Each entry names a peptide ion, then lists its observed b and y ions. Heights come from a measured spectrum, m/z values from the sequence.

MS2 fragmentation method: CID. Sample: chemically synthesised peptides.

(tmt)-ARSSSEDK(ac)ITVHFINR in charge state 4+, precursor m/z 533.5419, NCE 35
<peaks>
175.119 | 10 = y1
201.627 | 1 = y3++
229.158 | 3 = b2++
272.674 | 6 = b3++
275.161 | 2 = y4++
289.162 | 5 = y2
296.168 | 1 = y7+++
301.207 | 6 = b1
316.190 | 3 = b4++
333.863 | 2 = y8+++
343.690 | 66 = y5++
359.706 | 5 = b5++
378.198 | 9 = b8+++
390.565 | 3 = y9+++
393.224 | 9 = y6++
402.246 | 42 = y3
415.893 | 5 = b9+++
424.227 | 8 = b6++
428.907 | 7 = y10+++
443.748 | 38 = y7++
449.575 | 57 = b10+++
457.308 | 5 = b2
471.921 | 27 = y11+++
481.741 | 91 = b7++
500.290 | 18 = y8++
500.932 | 23 = y12+++
528.284 | 19 = b12+++
544.340 | 6 = b3
549.314 | 100 = y4
558.953 | 4 = y14+++
566.793 | 96 = b8++
577.307 | 29 = b13+++
585.343 | 29 = y9++
610.987 | 7 = y15+++
615.002 | 15 = b14+++
623.335 | 66 = b9++
631.372 | 9 = b4
642.857 | 10 = y10++
653.016 | 38 = b15+++
673.859 | 73 = b10++
686.373 | 76 = y5
707.378 | 14 = y11++
718.405 | 7 = b5
723.393 | 36 = b11++
750.894 | 5 = y12++
785.442 | 13 = y6
791.923 | 10 = b12++
794.410 | 4 = y13++
837.926 | 2 = y14++
847.447 | 2 = b6
865.457 | 2 = b13++
886.489 | 14 = y7
962.474 | 3 = b7
999.573 | 2 = y8
1132.580 | 1 = b8
</peaks>

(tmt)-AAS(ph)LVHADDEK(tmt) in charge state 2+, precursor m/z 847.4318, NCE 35
<peaks>
301.207 | 6 = b1
372.244 | 7 = b2
376.276 | 22 = y1
444.731 | 17 = b6++
472.238 | 100 = y6++
505.318 | 39 = y2
537.763 | 2 = b8++
539.243 | 2 = b3
578.314 | 2 = y8++
595.276 | 2 = b9++
620.345 | 26 = y3
652.327 | 3 = b4
659.798 | 23 = b10++
661.813 | 4 = y9++
697.332 | 25 = y10++
735.372 | 13 = y4
751.395 | 16 = b5
806.409 | 31 = y5
888.454 | 7 = b6
943.468 | 23 = y6
959.491 | 4 = b7
1042.537 | 8 = y7
1074.518 | 12 = b8
1155.621 | 10 = y8
1189.545 | 21 = b9
1318.588 | 4 = b10
1322.619 | 1 = y9
</peaks>

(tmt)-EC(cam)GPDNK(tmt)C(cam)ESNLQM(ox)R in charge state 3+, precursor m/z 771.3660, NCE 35
<peaks>
762.877 | 60 = y10++
788.345 | 100 = b5
875.400 | 20 = b11++
931.943 | 20 = b12++
995.972 | 40 = b13++
</peaks>

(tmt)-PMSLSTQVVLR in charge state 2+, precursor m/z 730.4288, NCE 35
<peaks>
288.203 | 9 = y2
327.223 | 6 = b1
358.227 | 73 = y6++
387.271 | 12 = y3
401.743 | 3 = y7++
458.263 | 52 = b2
486.340 | 9 = y4
501.801 | 18 = y9++
545.295 | 73 = b3
614.398 | 21 = y5
658.380 | 94 = b4
715.446 | 88 = y6
745.412 | 36 = b5
802.478 | 79 = y7
846.459 | 15 = b6
915.562 | 61 = y8
974.518 | 79 = b7
1002.594 | 100 = y9
1073.586 | 67 = b8
1133.635 | 36 = y10
1172.655 | 61 = b9
1285.739 | 42 = b10
</peaks>

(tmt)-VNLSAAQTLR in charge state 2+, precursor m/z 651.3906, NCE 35
<peaks>
288.203 | 5 = y2
329.239 | 43 = b1
330.195 | 6 = y6++
373.711 | 2 = y7++
389.251 | 5 = y3
430.253 | 1 = y8++
443.282 | 35 = b2
517.309 | 6 = y4
556.366 | 30 = b3
588.346 | 12 = y5
643.398 | 61 = b4
659.383 | 13 = y6
714.435 | 35 = b5
746.416 | 47 = y7
785.472 | 31 = b6
859.500 | 23 = y8
913.530 | 31 = b7
973.543 | 100 = y9
1014.578 | 25 = b8
1127.662 | 25 = b9
</peaks>

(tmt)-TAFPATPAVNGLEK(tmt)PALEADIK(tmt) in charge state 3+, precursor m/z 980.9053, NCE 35
<peaks>
331.218 | 5 = b1
376.276 | 21 = y1
402.255 | 13 = b2
459.279 | 3 = y6++
489.360 | 26 = y2
549.323 | 31 = b3
604.387 | 5 = y3
646.376 | 5 = b4
675.424 | 8 = y4
717.413 | 10 = b5
721.953 | 33 = y9++
786.474 | 10 = y10++
804.466 | 8 = y5
818.461 | 21 = b6
843.016 | 8 = y11++
871.527 | 38 = y12++
915.514 | 15 = b7
917.551 | 44 = y6
928.548 | 82 = y13++
986.551 | 3 = b8
988.588 | 8 = y7
1012.583 | 10 = b16++
1013.601 | 5 = y15++
1062.127 | 26 = y16++
1069.125 | 8 = b17++
1085.640 | 49 = y8
1112.651 | 13 = y17++
1133.646 | 18 = b18++
1148.170 | 8 = y18++
1169.165 | 10 = b19++
1196.696 | 100 = y19++
1199.662 | 5 = b10
1226.678 | 36 = b20++
1270.230 | 10 = y20++
1283.220 | 13 = b21++
1305.749 | 10 = y21++
1442.898 | 5 = y9
1498.810 | 10 = b13
1571.941 | 5 = y10
1742.046 | 3 = y12
1856.089 | 3 = y13
</peaks>

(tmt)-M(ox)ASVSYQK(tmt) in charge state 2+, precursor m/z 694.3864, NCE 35
<peaks>
376.276 | 46 = y1
377.206 | 30 = b1
377.718 | 4 = y4++
427.253 | 2 = y5++
448.243 | 11 = b2
504.334 | 30 = y2
506.287 | 1 = y7++
535.275 | 18 = b3
634.343 | 20 = b4
667.398 | 40 = y3
721.375 | 13 = b5
754.430 | 100 = y4
853.498 | 34 = y5
884.439 | 7 = b6
940.530 | 51 = y6
1011.567 | 75 = y7
1012.497 | 48 = b7
</peaks>

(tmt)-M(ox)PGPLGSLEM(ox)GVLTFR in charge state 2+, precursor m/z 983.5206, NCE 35
<peaks>
377.206 | 40 = b1
795.421 | 40 = y15++
839.444 | 20 = y7
1589.836 | 100 = y15
</peaks>

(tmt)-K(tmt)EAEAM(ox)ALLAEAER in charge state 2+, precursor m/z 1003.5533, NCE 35
<peaks>
304.162 | 3 = y2
375.199 | 25 = y3
401.227 | 2 = y7++
504.241 | 5 = y4
510.263 | 3 = y9++
575.278 | 16 = y5
587.428 | 42 = b1
603.334 | 9 = b7++
610.303 | 2 = y11++
645.822 | 4 = y12++
659.876 | 15 = b8++
688.362 | 26 = y6
710.343 | 5 = y13++
716.471 | 62 = b2
751.936 | 10 = b10++
787.508 | 22 = b3
801.446 | 12 = y7
816.458 | 16 = b11++
851.976 | 16 = b12++
872.484 | 35 = y8
916.550 | 100 = b4
987.588 | 21 = b5
1019.519 | 5 = y9
1090.556 | 30 = y10
1134.623 | 7 = b6
1205.660 | 9 = b7
1219.599 | 9 = y11
1290.636 | 22 = y12
1318.744 | 13 = b8
1419.678 | 18 = y13
1431.828 | 16 = b9
1502.865 | 8 = b10
1631.908 | 22 = b11
1702.945 | 4 = b12
1831.988 | 26 = b13
</peaks>

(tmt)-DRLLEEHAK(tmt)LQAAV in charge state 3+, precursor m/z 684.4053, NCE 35
<peaks>
345.197 | 8 = b1
364.237 | 3 = b4++
428.758 | 17 = b5++
493.279 | 17 = b6++
501.303 | 2 = y5
533.832 | 3 = y8++
561.809 | 18 = b7++
598.353 | 100 = y9++
614.382 | 2 = b3
662.875 | 9 = y10++
727.466 | 2 = b4
775.959 | 18 = y12++
832.498 | 6 = b10++
854.009 | 20 = y13++
856.509 | 11 = b5
858.561 | 12 = y6
896.528 | 6 = b11++
929.598 | 14 = y7
932.046 | 3 = b12++
967.565 | 5 = b13++
985.552 | 6 = b6
1066.657 | 9 = y8
1122.610 | 2 = b7
1195.700 | 3 = y9
</peaks>

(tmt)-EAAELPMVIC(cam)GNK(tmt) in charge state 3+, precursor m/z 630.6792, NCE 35
<peaks>
274.174 | 2 = y3++
354.189 | 8 = y4++
359.213 | 28 = b1
376.276 | 17 = y1
410.731 | 9 = y5++
430.250 | 42 = b2
460.265 | 3 = y6++
490.319 | 9 = y2
501.287 | 100 = b3
547.340 | 24 = y3
574.312 | 11 = y8++
695.375 | 2 = y10++
707.371 | 22 = y4
730.894 | 5 = y11++
743.414 | 17 = b5
766.412 | 1 = y12++
820.455 | 9 = y5
971.507 | 8 = b7
1070.575 | 10 = b8
1183.659 | 5 = b9
</peaks>

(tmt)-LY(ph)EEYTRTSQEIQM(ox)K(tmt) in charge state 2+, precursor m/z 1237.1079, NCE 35
<peaks>
376.276 | 43 = y1
523.311 | 26 = y2
586.284 | 17 = b2
651.370 | 42 = y3
683.372 | 4 = y9++
715.327 | 42 = b3
764.454 | 100 = y4
790.863 | 2 = b10++
815.427 | 5 = y11++
844.369 | 51 = b4
855.385 | 5 = b11++
879.948 | 6 = y12++
893.496 | 35 = y5
911.927 | 6 = b12++
975.956 | 25 = b13++
1007.432 | 51 = b5
1021.555 | 28 = y6
1049.474 | 61 = b14++
1065.984 | 35 = y14++
1108.480 | 63 = b6
1209.635 | 55 = y8
1264.581 | 39 = b7
1365.629 | 32 = b8
1452.661 | 4 = b9
1466.783 | 32 = y10
1580.719 | 28 = b10
1629.847 | 63 = y11
1709.762 | 58 = b11
1758.889 | 16 = y12
1822.846 | 48 = b12
1887.932 | 6 = y13
1950.905 | 46 = b13
</peaks>

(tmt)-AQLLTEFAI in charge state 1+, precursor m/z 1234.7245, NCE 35
<peaks>
429.266 | 9 = b2
542.350 | 16 = b3
655.434 | 27 = b4
756.482 | 20 = b5
885.524 | 66 = b6
1032.593 | 85 = b7
1103.630 | 100 = b8
</peaks>